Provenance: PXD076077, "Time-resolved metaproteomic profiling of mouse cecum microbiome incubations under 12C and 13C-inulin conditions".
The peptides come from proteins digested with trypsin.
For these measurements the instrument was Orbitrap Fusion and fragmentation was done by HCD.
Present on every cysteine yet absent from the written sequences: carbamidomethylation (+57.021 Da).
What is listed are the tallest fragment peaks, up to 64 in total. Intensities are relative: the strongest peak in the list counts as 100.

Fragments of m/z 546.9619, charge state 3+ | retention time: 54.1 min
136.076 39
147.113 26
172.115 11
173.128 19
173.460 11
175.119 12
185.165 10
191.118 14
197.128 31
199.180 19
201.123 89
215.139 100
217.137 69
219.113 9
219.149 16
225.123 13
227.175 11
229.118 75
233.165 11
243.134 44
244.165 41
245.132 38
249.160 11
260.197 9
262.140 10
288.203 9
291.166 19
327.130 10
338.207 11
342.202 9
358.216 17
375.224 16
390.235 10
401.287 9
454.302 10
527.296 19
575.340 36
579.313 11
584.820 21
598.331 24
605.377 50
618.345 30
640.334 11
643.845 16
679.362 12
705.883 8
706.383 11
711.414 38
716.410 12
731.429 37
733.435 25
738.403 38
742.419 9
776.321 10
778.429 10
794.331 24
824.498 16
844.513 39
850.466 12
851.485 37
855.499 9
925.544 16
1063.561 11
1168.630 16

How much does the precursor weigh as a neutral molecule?
Applying (m/z − 1.00728) × 3 yields 1637.864 Da.

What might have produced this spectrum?
VELEN[Deamidated]GATILAHVSGK [95%]

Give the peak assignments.
147.113 -> y1, 291.166 -> y3, 390.235 -> y4, 527.296 -> y5, 598.331 -> y6, 711.414 -> y7, 824.498 -> y8, 925.544 -> y9, 1168.630 -> y12, 584.820 -> y12²⁺, 705.883 -> y14²⁺, 229.118 -> b2, 342.202 -> b3, 640.334 -> y13-H2O²⁺, 201.123 -> a2, 706.383 -> y14²⁺ 13C

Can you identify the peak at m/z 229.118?
What appears at m/z 229.118 is b2, namely the first 2 residues (VE), charge 1+.

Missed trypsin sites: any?
No missed cleavages.

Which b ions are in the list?
b2 and b3.

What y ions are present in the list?
y1, y3, y4, y5, y6, y7, y8, y9, y12 and y14.